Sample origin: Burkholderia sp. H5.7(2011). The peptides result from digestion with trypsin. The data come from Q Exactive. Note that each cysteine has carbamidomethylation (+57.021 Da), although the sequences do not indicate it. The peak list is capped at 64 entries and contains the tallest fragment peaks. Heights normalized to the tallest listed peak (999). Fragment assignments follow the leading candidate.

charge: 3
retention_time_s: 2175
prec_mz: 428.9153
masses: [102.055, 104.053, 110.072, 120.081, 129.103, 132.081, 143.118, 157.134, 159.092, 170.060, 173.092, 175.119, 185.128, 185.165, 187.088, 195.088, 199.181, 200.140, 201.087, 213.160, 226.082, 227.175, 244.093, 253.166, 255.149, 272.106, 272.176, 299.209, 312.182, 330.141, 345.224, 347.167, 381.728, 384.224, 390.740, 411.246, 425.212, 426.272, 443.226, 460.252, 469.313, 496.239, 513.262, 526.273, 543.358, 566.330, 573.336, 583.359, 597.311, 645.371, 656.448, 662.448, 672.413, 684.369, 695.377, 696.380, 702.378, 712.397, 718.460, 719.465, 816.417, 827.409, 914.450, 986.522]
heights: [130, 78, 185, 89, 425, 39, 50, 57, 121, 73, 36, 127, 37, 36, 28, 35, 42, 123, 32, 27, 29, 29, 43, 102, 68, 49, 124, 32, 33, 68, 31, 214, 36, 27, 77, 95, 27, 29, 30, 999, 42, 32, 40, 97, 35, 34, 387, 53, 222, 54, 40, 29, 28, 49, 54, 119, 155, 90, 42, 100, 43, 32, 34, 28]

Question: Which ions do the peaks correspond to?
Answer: 347.167 -> y3, 460.252 -> y4, 573.336 -> y5, 702.378 -> y6, 816.417 -> y7, 986.522 -> y9, 200.140 -> b2, 299.209 -> b3, 469.313 -> b5, 583.359 -> b6, 712.397 -> b7, 330.141 -> y3-NH3, 443.226 -> y4-NH3, 684.369 -> y6-H2O, 566.330 -> b6-NH3, 695.377 -> b7-NH3, 199.181 -> internal-LL-CO, 226.082 -> internal-NE-H2O, 227.175 -> internal-LL, 244.093 -> internal-NE, 384.224 -> internal-VGLN, 102.055 -> immonium E

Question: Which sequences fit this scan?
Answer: AKVGLNELLRGD (prob. 0.98)
Likely also present: WIASMVADVHR (3+, m/z 428.89): 175.119 -> y1, 411.246 -> y3, 526.273 -> y4, 597.311 -> y5, 696.380 -> y6, 914.450 -> y8